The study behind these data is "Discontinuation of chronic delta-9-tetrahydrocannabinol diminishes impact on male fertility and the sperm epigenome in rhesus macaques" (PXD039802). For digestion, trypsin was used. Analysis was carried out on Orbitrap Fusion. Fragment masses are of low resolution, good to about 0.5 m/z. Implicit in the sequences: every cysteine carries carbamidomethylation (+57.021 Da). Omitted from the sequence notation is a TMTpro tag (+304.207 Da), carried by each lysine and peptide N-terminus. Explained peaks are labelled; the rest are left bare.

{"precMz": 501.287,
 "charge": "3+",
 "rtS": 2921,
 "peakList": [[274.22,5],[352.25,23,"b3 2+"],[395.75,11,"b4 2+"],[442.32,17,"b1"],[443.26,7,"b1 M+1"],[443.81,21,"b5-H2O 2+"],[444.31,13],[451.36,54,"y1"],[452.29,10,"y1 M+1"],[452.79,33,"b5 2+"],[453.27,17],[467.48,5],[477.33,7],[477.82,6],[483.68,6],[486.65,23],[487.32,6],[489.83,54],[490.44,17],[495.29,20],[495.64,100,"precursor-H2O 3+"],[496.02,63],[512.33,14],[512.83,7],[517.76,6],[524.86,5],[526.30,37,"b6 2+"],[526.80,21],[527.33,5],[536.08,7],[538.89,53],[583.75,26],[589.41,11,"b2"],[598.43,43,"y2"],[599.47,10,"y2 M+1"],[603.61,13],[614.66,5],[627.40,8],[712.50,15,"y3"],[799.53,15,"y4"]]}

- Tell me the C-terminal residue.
  Lysine (K).

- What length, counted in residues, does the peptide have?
  Peptide length = 7 residues.

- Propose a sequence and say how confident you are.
  1. HFNSNFK, probability 99%

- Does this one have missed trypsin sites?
  Missed sites: 0.